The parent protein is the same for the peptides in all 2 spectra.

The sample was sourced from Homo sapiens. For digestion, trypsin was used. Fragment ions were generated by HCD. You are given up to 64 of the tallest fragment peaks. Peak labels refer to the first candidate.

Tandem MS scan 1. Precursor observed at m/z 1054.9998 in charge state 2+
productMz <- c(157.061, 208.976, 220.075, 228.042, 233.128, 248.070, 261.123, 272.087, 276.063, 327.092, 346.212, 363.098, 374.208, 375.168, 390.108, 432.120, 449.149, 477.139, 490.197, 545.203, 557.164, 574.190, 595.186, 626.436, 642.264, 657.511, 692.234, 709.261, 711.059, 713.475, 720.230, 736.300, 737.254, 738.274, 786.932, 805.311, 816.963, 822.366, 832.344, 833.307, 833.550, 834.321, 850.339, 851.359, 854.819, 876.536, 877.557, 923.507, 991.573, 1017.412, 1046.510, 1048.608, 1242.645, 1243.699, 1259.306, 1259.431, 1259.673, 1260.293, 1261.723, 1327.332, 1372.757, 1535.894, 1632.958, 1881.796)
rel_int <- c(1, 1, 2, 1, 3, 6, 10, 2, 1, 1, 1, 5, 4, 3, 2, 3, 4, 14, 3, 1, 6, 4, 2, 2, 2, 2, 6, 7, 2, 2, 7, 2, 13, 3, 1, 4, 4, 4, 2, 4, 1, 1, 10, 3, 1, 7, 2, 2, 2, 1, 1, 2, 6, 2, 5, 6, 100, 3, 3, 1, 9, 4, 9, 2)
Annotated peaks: 626.44 [y5], 713.48 [y6], 876.54 [y7], 1259.67 [y11], 1372.76 [y12], 248.07 [b2], 363.10 [b3], 477.14 [b4], 574.19 [b5], 737.25 [b6], 850.34 [b7], 1242.65 [y11-NH3], 557.16 [b5-NH3], 720.23 [b6-NH3], 833.31 [b7-NH3], 220.08 [a2], 709.26 [a6], 233.13 [int PY-CO], 261.12 [int PY], 276.06 [int C[Carbamidomethyl]D], 374.21 [int PYI], 375.17 [int NPY], 390.11 [int C[Carbamidomethyl]DN]
What it could be:
1) SC[Carbamidomethyl]DNPYIPNGDYSPLRIK (90%)

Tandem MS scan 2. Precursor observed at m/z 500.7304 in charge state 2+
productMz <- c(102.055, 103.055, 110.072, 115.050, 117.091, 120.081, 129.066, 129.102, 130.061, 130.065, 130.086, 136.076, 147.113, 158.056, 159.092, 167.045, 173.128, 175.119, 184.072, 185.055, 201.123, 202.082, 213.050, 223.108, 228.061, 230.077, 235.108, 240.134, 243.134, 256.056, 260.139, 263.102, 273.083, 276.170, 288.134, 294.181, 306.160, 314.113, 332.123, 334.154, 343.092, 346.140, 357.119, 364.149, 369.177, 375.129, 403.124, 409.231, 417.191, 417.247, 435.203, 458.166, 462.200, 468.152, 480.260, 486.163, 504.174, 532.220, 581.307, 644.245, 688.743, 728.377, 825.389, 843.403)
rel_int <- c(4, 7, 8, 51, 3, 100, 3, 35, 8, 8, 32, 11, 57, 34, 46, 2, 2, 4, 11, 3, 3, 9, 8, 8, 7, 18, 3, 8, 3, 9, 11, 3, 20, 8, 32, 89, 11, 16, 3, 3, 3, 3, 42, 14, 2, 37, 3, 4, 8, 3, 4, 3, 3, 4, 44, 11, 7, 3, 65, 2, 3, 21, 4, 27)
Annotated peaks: 147.11 [y1], 294.18 [y2], 480.26 [y3], 581.31 [y4], 728.38 [y5], 843.40 [y6], 158.06 [b1], 273.08 [b2], 129.10 [y1-H2O], 130.09 [y1-NH3], 276.17 [y2-H2O], 825.39 [y6-H2O], 256.06 [b2-NH3], 403.12 [b3-NH3], 504.17 [b4-NH3], 130.06 [a1], 235.11 [int DF-CO], 260.14 [int TW-CO], 263.10 [int DF], 288.13 [int TW], 306.16 [int WF-CO], 334.15 [int WF], 346.14 [int DFT-H2O], 364.15 [int DFT], 417.19 [int FTW-H2O], 435.20 [int FTW], 120.08 [imm. F], 159.09 [imm. W]
What it could be:
1) [Carbamyl]-NDFTWFK (99%)

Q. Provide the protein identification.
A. Complement factor H (CFH, P08603).

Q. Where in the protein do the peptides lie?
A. SCDNPYIPNGDYSPLRIK (266-283), NDFTWFK (521-527).

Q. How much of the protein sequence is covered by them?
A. 25 of the 1231 residues, or 2%.